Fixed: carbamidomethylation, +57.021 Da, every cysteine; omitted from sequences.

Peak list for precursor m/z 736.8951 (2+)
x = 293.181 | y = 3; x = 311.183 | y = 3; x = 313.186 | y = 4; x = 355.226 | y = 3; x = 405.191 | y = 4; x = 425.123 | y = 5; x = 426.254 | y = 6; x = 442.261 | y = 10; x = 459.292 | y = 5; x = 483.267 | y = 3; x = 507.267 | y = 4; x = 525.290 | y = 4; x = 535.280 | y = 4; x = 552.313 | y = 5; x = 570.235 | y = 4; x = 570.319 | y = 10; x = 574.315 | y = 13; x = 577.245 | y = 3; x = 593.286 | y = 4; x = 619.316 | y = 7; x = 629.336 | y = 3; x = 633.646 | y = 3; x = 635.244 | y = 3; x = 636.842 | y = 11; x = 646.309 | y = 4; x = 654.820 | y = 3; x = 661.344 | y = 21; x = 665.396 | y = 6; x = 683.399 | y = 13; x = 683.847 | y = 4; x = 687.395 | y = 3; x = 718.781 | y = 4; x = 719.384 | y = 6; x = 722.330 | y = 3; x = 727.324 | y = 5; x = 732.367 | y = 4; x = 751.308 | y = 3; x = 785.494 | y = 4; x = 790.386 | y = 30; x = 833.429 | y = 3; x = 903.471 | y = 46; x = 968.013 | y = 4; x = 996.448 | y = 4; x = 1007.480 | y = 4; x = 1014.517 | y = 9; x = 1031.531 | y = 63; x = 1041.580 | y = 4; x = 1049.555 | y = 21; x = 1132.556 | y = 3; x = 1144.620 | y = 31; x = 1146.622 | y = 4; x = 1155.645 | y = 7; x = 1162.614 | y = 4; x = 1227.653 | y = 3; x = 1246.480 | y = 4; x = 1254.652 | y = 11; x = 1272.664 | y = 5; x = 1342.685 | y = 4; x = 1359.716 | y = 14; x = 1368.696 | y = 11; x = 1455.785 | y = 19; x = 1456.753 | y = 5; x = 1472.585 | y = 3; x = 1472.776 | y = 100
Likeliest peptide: LSQLQLESENLAK
Assignment confidence: 0.99
Modified residues: none
Intensity explained: 65%
Bonds covered: 8 of 12
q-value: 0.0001
From protein: Dynein heavy chain, cytoplasmic (PDIGIT_LOCUS1731, A0A9W4U3R9)
Location: 1322-1334
Organism: Periconia digitata
Neutral mass: 1471.776 Da
Order not shown by the fragments: E9-K13
Ions assigned: y5 = 574.315 | y6 = 661.344 | y7 = 790.386 | y8 = 903.471 | y9 = 1031.531 | y10 = 1144.620 | y11 = 1272.664 | y11++ = 636.842 | y12 = 1359.716 | b4 = 442.261 | b5 = 570.319 | b6 = 683.399 | y9-NH3 = 1014.517 | y9-H2O++ = 507.267 | y11-H2O = 1254.652 | y12-NH3 = 1342.685 | b5-H2O = 552.313 | b6-H2O = 665.396 | p = 1472.776

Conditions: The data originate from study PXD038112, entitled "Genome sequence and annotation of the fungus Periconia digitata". Taxon: Periconia digitata. The sample: strain: Y3 (CNCM I-4278); material: mycelium. The peptides come from proteins digested with trypsin. MS/MS acquired on timsTOF Pro.